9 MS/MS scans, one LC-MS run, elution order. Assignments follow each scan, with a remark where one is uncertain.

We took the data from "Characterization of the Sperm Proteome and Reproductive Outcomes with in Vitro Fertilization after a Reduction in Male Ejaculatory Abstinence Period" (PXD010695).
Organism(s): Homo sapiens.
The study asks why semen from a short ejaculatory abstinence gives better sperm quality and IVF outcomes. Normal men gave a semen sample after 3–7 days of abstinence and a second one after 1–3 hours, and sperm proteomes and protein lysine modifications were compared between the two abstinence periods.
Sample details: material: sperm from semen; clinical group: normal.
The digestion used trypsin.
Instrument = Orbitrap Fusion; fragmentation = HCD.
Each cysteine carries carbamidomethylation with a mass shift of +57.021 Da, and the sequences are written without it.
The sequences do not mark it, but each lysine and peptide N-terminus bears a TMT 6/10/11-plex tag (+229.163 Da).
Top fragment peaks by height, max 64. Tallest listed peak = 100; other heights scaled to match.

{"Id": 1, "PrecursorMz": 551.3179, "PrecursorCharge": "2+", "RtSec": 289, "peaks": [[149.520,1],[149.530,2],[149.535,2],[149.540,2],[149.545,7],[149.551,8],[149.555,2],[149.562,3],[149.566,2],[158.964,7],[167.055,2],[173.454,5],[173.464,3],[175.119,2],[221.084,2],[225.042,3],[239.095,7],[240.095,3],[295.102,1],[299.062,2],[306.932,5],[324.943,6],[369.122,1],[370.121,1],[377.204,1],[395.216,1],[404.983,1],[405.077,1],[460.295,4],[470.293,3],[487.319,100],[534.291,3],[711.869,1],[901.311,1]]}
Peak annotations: no ion series assigned
Possible peptides: unassigned

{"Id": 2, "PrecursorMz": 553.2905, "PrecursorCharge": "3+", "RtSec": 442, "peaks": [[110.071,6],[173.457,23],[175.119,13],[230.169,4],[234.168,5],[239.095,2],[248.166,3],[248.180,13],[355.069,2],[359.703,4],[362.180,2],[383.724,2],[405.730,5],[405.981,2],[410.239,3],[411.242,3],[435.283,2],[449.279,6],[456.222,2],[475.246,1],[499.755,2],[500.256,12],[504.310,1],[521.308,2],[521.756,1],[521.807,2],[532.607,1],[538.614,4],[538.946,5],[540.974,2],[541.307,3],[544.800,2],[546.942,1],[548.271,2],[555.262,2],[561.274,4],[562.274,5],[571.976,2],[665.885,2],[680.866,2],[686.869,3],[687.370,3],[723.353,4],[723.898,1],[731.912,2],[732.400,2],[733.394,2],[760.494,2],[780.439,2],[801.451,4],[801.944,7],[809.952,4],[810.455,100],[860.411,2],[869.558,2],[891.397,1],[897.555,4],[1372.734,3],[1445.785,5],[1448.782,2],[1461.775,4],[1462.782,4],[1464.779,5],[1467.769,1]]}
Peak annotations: no ion series assigned
Possible peptides: unassigned

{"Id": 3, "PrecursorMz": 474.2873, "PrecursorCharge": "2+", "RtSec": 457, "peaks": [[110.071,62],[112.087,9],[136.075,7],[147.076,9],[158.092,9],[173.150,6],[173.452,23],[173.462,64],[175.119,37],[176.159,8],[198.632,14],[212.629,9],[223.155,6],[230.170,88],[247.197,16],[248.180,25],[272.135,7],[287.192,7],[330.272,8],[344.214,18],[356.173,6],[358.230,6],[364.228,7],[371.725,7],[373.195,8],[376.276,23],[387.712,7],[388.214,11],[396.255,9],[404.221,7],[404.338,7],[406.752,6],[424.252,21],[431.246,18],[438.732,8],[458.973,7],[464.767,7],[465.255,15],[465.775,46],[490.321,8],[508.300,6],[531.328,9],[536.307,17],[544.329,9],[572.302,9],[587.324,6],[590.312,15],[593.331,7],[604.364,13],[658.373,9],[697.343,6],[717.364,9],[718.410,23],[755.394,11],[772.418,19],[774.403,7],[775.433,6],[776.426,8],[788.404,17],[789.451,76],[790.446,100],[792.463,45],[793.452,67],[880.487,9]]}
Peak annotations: no ion series assigned
Possible peptides: no reliable match

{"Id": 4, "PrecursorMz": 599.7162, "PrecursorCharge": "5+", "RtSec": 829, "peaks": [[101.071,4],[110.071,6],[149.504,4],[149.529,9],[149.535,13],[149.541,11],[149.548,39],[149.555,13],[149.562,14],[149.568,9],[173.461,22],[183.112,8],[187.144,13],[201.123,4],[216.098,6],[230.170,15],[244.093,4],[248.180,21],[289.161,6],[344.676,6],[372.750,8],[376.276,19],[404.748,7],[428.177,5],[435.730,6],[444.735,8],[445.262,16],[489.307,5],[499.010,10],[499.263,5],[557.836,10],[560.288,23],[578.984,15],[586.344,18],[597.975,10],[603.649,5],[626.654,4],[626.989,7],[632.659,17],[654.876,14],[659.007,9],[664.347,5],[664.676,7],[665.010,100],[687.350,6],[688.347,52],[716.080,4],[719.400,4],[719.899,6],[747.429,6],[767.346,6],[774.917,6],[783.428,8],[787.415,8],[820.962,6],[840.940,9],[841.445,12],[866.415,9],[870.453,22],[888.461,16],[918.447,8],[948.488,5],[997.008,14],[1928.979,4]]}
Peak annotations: no ion series assigned
Possible peptides: none found

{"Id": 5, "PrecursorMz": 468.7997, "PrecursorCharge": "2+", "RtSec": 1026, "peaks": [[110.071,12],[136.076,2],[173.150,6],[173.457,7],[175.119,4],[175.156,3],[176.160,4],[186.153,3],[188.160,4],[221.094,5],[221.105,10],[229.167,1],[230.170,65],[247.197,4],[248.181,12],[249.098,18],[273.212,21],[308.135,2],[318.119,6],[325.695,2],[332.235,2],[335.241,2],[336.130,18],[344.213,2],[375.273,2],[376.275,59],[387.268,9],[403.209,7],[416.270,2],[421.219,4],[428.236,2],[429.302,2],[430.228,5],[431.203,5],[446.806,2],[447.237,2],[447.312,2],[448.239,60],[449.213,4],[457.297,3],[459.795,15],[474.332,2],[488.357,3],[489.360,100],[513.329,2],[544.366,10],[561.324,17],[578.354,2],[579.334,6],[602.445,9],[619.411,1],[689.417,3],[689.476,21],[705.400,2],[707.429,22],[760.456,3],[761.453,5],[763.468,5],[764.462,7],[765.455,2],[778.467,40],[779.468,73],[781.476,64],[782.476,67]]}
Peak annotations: no ion series assigned
Possible peptides: not identified

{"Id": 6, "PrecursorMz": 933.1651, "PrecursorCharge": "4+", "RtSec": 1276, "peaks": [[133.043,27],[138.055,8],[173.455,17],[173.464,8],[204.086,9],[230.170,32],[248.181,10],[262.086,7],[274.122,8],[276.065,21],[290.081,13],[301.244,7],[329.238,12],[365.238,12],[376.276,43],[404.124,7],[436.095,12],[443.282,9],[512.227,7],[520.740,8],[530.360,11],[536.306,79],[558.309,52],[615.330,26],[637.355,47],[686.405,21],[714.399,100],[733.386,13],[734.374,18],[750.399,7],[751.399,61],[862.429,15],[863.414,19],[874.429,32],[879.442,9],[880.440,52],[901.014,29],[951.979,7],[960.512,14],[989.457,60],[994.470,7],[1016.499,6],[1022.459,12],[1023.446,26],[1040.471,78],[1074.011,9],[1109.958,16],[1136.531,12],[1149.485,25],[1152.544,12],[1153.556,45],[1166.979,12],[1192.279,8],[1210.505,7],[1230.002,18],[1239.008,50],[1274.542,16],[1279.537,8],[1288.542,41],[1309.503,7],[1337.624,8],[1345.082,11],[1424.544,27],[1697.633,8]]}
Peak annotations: no ion series assigned
Possible peptides: not identified

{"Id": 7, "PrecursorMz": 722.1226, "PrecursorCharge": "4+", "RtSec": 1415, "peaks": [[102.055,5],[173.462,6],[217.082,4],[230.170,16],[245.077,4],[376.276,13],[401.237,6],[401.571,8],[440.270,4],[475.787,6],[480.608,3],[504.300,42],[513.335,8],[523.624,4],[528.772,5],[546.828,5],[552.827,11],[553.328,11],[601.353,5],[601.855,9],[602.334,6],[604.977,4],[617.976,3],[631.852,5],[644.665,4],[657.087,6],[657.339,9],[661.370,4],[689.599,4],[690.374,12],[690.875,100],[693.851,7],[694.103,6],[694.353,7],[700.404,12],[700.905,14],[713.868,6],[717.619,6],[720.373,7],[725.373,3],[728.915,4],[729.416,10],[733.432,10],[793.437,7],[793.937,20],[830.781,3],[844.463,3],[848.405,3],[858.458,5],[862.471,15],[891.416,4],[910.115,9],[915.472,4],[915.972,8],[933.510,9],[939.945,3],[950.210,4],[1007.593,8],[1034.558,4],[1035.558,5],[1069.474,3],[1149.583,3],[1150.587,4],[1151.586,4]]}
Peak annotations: no ion series assigned
Possible peptides: no peptide assigned

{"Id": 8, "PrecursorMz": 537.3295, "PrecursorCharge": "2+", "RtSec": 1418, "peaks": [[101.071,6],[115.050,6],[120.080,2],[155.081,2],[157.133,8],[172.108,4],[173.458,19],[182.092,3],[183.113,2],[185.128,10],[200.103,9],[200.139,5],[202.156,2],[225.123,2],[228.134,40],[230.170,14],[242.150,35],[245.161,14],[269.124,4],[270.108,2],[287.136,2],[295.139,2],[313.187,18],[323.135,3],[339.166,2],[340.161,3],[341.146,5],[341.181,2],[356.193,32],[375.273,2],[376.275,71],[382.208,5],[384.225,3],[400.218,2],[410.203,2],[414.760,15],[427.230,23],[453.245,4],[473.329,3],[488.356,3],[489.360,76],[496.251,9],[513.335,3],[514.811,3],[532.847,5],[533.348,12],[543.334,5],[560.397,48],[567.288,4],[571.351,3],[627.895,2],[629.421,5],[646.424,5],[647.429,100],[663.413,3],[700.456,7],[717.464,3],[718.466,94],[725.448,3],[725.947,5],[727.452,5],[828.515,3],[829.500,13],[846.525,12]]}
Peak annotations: no ion series assigned
Possible peptides: no confident match

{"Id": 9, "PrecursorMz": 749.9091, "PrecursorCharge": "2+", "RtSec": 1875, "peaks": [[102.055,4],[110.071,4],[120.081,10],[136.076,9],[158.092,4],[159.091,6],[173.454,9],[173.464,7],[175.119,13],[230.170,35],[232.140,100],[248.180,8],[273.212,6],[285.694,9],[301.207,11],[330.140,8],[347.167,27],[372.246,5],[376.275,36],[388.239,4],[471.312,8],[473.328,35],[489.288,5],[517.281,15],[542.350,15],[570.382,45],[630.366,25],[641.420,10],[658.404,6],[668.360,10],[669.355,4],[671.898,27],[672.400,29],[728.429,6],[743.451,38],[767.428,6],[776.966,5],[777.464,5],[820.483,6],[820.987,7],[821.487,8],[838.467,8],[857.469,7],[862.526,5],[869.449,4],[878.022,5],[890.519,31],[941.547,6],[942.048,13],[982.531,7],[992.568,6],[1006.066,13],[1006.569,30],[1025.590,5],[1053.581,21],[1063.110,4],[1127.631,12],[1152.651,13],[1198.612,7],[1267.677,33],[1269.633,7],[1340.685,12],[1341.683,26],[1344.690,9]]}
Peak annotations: no ion series assigned
Possible peptides: unknown
A peptide near this m/z would explain some peaks: AAVAWEAGKPLSIEEIEVAPPK (4+), giving 372.246 [b2] | 376.275 [y1] | 471.312 [b3] | 473.328 [y2] | 542.350 [b4] | 570.382 [y3] | 641.420 [y4] | 728.429 [b5] | 857.469 [b6]